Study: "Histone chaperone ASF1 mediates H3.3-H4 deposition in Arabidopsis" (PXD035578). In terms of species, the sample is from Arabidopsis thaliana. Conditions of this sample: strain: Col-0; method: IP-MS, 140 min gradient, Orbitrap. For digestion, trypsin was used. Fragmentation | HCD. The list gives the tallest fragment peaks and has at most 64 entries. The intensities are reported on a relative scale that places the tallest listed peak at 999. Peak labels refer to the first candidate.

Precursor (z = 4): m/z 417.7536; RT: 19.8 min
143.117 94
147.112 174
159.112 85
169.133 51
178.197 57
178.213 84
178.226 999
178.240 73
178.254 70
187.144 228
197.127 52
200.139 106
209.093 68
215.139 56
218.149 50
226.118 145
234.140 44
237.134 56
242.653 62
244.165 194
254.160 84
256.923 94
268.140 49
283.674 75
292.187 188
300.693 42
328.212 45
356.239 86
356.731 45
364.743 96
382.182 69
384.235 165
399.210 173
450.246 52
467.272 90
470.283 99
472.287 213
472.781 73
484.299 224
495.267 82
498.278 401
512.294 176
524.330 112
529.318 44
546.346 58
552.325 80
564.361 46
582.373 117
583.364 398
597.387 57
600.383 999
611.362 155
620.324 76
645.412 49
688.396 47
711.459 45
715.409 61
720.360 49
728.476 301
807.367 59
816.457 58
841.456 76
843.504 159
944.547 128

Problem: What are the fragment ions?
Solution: y1 = 147.112; internal-LT-CO = 187.144; internal-LT-H2O = 197.127; a2 = 200.139; internal-LT = 215.139; internal-PR = 254.160; y5^2 = 300.693; a3 = 356.239; y6^2 = 364.743; b3 = 384.235; internal-QRN = 399.210; a4 = 470.283; y8^2 = 472.781; b4 = 498.278; internal-QRNI = 512.294; y9^2 = 529.318; y5-H2O = 582.373; a5 = 583.364; y5 = 600.383; b5 = 611.362; y6 = 728.476; y7 = 843.504; y8 = 944.547

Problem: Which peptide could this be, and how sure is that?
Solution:
  VQRNILTDKPRVTK, secure, 99%

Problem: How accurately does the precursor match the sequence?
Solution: The expected m/z is 417.7533, making the error +0.6 ppm.